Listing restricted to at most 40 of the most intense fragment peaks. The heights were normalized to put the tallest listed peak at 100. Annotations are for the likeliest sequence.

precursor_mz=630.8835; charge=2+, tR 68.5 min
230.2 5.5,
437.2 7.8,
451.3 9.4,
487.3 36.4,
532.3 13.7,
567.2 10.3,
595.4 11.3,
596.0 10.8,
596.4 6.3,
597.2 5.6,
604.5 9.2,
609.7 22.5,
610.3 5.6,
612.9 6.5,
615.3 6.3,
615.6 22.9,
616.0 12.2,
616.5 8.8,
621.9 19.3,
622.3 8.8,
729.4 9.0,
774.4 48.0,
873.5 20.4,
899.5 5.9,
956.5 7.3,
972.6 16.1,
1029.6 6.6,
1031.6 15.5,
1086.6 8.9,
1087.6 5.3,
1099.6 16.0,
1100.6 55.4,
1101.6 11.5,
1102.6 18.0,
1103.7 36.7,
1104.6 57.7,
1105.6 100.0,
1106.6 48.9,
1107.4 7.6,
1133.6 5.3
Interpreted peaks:
* 774.4 = b5
* 487.3 = y5
* 873.5 = b6
* 621.9 = precursor-H2O(2+)
* 972.6 = b7
* 532.3 = b3
* 729.4 = y7
* 1086.6 = b9
* 1029.6 = b8
* 899.5 = y9
* 1087.6 = b9 iso1
Call: (tmtpro)-GGIIEVVGGR
How sure: 99%
Could also be: n/a
Chemical formula: C49[13C]7H98N14[15N]2O16 | Mass error: +0.2 ppm | Share of listed intensity explained: 26% | Cleavages seen: 7 of 9 | Organism: Streptomyces formicae | Order not fixed by the main ion series: G2-I3, I4-E5

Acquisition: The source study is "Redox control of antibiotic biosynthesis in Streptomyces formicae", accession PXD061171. Origin (species): Streptomyces formicae. Experimental condition: material: whole-cell biomass; medium: SFM agar; time: 5 days growth. The digest was prepared with trypsin. Fragment spectra were generated by CID and measured on Orbitrap Eclipse. Fragment tolerance: 0.5 m/z.